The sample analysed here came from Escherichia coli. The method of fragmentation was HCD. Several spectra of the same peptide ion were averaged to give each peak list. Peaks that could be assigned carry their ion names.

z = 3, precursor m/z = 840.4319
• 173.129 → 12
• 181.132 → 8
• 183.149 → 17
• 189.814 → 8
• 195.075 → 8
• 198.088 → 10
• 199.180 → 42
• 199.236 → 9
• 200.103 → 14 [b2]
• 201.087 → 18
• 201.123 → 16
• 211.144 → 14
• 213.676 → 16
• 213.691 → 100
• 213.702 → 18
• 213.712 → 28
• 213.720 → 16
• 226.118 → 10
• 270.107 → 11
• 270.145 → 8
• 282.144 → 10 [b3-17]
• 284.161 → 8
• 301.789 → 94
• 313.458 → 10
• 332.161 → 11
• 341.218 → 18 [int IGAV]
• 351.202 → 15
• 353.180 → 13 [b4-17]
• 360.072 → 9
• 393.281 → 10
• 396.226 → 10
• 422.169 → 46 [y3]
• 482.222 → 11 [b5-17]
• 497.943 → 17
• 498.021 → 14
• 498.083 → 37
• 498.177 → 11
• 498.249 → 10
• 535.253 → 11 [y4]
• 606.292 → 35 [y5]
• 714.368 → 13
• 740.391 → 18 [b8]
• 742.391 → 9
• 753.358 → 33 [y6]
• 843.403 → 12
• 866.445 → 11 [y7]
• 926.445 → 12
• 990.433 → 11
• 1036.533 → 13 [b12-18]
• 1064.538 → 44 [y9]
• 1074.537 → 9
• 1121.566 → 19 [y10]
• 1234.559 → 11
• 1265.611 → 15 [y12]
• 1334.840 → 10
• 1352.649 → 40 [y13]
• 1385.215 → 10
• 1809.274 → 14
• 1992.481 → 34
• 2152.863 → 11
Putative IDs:
1) QAVAEIGAVASGISGSGPTLFALC[Carbamidomethyl]DK [90%]
Modifications: carbamidomethylation on C24
Calculated mass: 2518.2737 Da
Intensity explained: 31%
Species: Escherichia coli
Residues the ladder does not order: Q1-A2, V3-A8, V9-I13, G15-S16, P18-T19, C24-K26